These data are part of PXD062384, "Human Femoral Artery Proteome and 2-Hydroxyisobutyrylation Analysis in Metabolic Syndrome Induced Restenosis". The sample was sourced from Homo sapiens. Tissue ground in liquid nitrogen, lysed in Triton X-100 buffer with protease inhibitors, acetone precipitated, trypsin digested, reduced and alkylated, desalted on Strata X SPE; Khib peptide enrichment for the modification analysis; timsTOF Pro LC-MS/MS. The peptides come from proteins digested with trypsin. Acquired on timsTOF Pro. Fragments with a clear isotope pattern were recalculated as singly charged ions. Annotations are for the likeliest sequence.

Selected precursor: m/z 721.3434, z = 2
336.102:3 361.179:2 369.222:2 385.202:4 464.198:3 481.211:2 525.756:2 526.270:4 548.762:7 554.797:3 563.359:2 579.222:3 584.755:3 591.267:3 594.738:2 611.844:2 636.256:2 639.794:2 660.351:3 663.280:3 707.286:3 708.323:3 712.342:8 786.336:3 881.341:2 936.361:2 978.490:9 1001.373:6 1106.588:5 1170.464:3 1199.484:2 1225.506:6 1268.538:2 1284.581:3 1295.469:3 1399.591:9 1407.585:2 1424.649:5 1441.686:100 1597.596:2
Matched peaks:
ion	m/z
prec	1441.686
y10	978.490
prec-18^2	712.342
y11	1106.588
b4	579.222
b2	336.102
b6	707.286
b3	464.198
y5	563.359
b5	636.256
Putative peptide: C[+119.0041]LKDGAGDVAFVK - 0.85; anything else - 0.15
Precursor mass error: -1.3 ppm
Intensity explained: 59%
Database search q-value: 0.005
Protein: Serotransferrin (TF, P02787)
Measured neutral mass: 1440.672 Da
Order taken from the database: C1-L2, G7-D8, V9-K13